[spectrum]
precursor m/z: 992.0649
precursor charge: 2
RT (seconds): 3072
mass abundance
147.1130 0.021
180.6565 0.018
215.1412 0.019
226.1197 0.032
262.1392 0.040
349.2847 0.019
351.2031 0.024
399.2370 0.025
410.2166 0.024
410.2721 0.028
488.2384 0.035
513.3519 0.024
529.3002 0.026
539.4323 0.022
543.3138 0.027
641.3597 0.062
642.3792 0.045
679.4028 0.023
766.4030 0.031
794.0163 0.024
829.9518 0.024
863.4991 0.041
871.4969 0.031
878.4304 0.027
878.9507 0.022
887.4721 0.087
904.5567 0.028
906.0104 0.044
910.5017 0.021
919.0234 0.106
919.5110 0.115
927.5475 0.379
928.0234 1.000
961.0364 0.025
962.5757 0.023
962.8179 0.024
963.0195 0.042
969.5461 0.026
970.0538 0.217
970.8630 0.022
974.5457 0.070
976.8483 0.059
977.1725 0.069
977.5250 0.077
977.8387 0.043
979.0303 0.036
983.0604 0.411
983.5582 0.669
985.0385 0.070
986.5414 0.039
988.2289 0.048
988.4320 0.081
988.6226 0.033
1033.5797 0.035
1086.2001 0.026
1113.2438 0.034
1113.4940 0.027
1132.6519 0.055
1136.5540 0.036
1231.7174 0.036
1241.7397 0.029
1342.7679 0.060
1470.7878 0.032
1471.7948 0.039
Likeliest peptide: ELRIETIAASSTPTPIRK
Match probability: 90%
Formula: C86H151N25O28
Explained intensity: 39%
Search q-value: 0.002
Source protein: Arf-GAP with GTPase, ANK repeat and PH domain-containing protein 3 (Agap3, Q8VHH5)
Neutral mass: 1982.115 Da
Order taken from the database: L2-R3, I7-A8, A9-T14, P15-R17
Peak labels:
147.1130 y1
513.3519 y4
529.3002 y10++
1241.7397 y12
1342.7679 y13
1471.7948 y14
927.5475 y17++
399.2370 b3
641.3597 b5
1470.7878 b14
919.0234 b17++
969.5461 y9-NH3
910.5017 b17-NH3++
215.1412 a2
983.0604 precursor-H2O++
983.5582 precursor-NH3++

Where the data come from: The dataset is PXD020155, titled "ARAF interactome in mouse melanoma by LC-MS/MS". Organism(s): Mus musculus. Experimental condition: strain: NRAS-mutated mouse melanoma cells; material: cultured melanoma cells; medium: HAM F-12 with 10% fetal bovine serum; extract: anti-ARAF immunoprecipitation, on-bead tryptic digest. Proteolysis: trypsin. Instrument: Q Exactive HF-X; fragmentation: HCD.